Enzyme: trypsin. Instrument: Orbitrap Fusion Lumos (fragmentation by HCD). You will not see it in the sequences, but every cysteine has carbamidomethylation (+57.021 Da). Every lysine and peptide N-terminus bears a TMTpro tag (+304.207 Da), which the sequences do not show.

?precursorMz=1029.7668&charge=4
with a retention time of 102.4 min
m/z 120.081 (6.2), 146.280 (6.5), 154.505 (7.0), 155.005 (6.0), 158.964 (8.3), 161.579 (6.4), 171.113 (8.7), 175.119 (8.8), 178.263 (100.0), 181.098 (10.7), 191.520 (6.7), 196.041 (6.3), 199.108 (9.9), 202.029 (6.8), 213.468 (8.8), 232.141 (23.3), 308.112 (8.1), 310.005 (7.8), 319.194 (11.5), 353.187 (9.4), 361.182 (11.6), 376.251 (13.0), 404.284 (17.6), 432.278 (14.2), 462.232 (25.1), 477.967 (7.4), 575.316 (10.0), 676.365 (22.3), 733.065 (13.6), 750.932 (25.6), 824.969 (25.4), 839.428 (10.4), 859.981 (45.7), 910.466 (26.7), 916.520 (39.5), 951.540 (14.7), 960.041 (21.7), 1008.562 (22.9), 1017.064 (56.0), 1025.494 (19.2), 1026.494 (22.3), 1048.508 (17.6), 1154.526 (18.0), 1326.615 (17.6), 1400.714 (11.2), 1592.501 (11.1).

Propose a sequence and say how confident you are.
AMASINERPIIFALSNPTAQAECTAEDAYTLTEGR
Confidence: 0.99

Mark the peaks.
imm. F: 120.081
internal PT-CO: 171.113
y1: 175.119
y3^2+: 181.098
internal PT: 199.108
y2: 232.141
y3: 361.182
b1: 376.251
y4: 462.232
y5: 575.316
y6: 676.365
b11^2+: 750.932
y7: 839.428
b13^2+: 859.981
y8: 910.466
b14^2+: 916.520
b15-NH3^2+: 951.540
b15^2+: 960.041
b16-NH3^2+: 1008.562
b16^2+: 1017.064
y9: 1025.494
y9 iso1: 1026.494
y10: 1154.526
y12: 1326.615

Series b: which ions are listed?
b1, b11, b13, b14, b15 and b16.

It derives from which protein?
NAD-dependent malic enzyme, mitochondrial (Me2, Q99KE1), residues 406 to 440.

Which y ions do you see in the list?
y1, y2, y3, y4, y5, y6, y7, y8, y9, y10 and y12.